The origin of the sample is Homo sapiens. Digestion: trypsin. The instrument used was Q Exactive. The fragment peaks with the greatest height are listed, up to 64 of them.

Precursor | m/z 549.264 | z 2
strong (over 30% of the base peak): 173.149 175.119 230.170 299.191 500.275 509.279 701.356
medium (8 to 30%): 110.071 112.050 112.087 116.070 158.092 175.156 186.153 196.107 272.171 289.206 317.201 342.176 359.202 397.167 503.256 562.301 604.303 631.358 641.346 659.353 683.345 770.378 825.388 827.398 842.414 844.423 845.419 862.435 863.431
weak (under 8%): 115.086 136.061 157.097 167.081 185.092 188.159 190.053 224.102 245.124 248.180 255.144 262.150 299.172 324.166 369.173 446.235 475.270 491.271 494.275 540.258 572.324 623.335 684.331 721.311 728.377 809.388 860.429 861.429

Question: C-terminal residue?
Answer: Arginine (R).

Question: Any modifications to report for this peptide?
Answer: Yes, record a TMT 6/10/11-plex tag on the N-terminus and phosphorylation on S1.

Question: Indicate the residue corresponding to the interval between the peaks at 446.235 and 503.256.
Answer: Gap 57.021: glycine (G), residue mass 57.021.

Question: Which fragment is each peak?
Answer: [(175.12, "y1+ +R"), (262.15, "y2+ +S"), (359.20, "y3+ +P"), (446.24, "y4+ +S"), (503.26, "y5+ +G"), (604.30, "y6+ +T"), (701.36, "y7+ +P"), (397.17, "b1+ +[+229.1629]-S[+79.9663]"), (158.09, "y1-NH3+"), (245.12, "y2-NH3+"), (342.18, "y3-NH3+"), (683.35, "y7-H2O+"), (684.33, "y7-NH3+"), (641.35, "b5-H3PO4+"), (721.31, "b5-H2O+"), (369.17, "a1+"), (500.28, "prec-H3PO4++"), (540.26, "prec-H2O++"), (112.09, "R-NH3 immonium"), (230.17, "tag ion")]

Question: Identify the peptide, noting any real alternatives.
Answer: [+229.1629]-S[+79.9663]PTGSPSR
Certainty: confident, 99%
Close rivals: none

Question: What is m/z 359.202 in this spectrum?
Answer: The signal at m/z 359.202 is annotated y3+: the last 3 residues (PSR), charge 1+.

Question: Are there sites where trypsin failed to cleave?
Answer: Zero.

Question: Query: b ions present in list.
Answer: b1.